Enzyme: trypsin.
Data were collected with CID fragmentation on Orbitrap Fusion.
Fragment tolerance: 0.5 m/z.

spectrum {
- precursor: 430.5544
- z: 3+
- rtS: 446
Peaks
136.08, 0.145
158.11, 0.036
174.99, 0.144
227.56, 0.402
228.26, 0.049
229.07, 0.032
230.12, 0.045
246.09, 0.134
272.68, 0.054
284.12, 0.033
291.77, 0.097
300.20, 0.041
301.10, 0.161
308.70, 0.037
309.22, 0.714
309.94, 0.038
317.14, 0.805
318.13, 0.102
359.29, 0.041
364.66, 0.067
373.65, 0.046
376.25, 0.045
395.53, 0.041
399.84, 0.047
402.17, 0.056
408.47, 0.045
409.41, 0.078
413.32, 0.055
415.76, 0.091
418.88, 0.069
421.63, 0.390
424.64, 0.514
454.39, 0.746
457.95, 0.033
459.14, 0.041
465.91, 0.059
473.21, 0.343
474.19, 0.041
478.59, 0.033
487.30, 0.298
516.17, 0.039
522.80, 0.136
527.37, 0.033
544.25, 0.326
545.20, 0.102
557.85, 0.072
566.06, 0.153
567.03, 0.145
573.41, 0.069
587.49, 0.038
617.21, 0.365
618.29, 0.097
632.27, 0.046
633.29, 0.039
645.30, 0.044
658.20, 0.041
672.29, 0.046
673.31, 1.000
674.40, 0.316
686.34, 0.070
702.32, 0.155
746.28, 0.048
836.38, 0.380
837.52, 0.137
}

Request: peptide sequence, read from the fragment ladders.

The precursor ion (m/z 430.5544, charge 3+) has a neutral mass of 1288.641 Da.

In the y series, reading runs from the C-terminus and begins at water plus a proton (19.018):
y1 174.99: +155.97 = R
y2 246.09: +71.10 = A
y3 317.14: +71.05 = A
y4 454.39: +137.25 = H
y5 617.21: +162.82 = Y
y6 746.28: +129.07 = E
Gap from the last y ion to MH+: 543.37 = a gap that could be Q + W, after taking off the terminal +229.16

b ladder (N-terminus first), start = proton (1.007):
b1 359.29: +358.28 = E with the terminal +229.16
b2 473.21: +113.92 = N
b3 544.25: +71.04 = A
b4 673.31: +129.06 = E
b5 836.38: +163.07 = Y

The assignment is (+229.16)-ENAEYHAAR, and calculation gives its mass as 1288.636 Da.

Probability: 99%
What each peak is: y1 = 174.99; y2 = 246.09; y3 = 317.14; y4 = 454.39; y4++ = 227.56; y5 = 617.21; y5++ = 309.22; y6 = 746.28; y6++ = 373.65; b1 = 359.29; b2 = 473.21; b3 = 544.25; b4 = 673.31; b5 = 836.38; b6++ = 487.30; b7++ = 522.80; a3 = 516.17; p-H2O+++ = 424.64; imm. Y = 136.08; b2 isotope = 474.19; b3 isotope = 545.20; y5 isotope = 618.29; b4 isotope = 674.40; b5 isotope = 837.52